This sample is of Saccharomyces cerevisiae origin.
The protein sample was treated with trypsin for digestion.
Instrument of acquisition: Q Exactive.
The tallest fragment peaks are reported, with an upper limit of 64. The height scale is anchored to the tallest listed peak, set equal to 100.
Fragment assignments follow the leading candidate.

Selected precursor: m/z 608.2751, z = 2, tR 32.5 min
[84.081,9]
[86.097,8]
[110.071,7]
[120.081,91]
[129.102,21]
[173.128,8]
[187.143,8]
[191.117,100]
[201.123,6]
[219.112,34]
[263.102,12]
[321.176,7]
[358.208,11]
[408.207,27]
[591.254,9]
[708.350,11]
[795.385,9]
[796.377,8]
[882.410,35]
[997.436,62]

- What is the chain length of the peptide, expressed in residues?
  It contains 12 residues.

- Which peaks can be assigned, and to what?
  imm(K-17) = 84.081; imm(F) = 120.081; y1-18 = 129.102; a2 = 191.117; b2 = 219.112; int(FD) = 263.102; y3 = 321.176; y4 = 408.207; y7 = 708.350; y8 = 795.385; y9 = 882.410; y10 = 997.436

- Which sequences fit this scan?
  AFDSSSNVSSSK
Match confidence: almost certain, 99%

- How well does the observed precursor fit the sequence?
  The expected m/z is 608.2780, making the error -4.8 ppm.